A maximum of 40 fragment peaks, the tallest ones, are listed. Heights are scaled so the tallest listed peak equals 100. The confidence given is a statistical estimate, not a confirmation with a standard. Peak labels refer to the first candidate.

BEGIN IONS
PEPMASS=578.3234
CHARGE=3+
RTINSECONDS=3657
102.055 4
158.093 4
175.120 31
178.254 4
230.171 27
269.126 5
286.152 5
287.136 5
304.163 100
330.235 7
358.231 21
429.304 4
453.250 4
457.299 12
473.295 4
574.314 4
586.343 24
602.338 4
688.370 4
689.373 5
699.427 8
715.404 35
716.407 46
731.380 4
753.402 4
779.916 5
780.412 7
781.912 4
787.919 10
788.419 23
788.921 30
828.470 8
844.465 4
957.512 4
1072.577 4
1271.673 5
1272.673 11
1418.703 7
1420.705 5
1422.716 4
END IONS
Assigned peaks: 175.120 (y1), 304.163 (y2), 453.250 (y5(2+)), 574.314 (y7(2+)), 688.370 (y9(2+)), 358.231 (b1), 457.299 (b2), 586.343 (b3), 699.427 (b4), 828.470 (b5), 957.512 (b6), 715.404 (b8(2+)), 158.093 (y1-NH3), 286.152 (y2-H2O), 287.136 (y2-NH3), 330.235 (a1), 429.304 (a2), 473.295 (int. K[+229.1629]D), 602.338 (int. EK[+229.1629]D), 731.380 (int. EEK[+229.1629]D), 102.055 (imm E), 230.171 (cleaved tag)
Assignment: [+229.1629]-QVEIEEK[+229.1629]DER
Estimated confidence: 99%
Other candidates: n/a
Molecular formula: C68[13C]8H127N17[15N]2O26; Monoisotopic mass: 1731.9409 Da; Mass error: +4.3 ppm; Explained intensity: 64%; Species: Desulfitobacterium hafniense; Measured neutral mass: 1731.948 Da

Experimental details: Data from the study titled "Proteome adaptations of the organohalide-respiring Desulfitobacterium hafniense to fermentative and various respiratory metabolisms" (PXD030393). The material is from Desulfitobacterium hafniense DCB-2. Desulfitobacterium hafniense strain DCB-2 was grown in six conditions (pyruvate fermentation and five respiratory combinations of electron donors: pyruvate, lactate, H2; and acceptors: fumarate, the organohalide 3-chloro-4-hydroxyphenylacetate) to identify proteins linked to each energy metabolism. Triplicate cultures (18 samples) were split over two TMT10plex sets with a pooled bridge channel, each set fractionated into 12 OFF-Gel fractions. Recorded for this sample: strain: DCB-2; material: cells; extract: OFF-Gel peptide fraction; fraction: 01. Digested with trypsin. Run on Orbitrap Fusion Lumos, fragmented with HCD.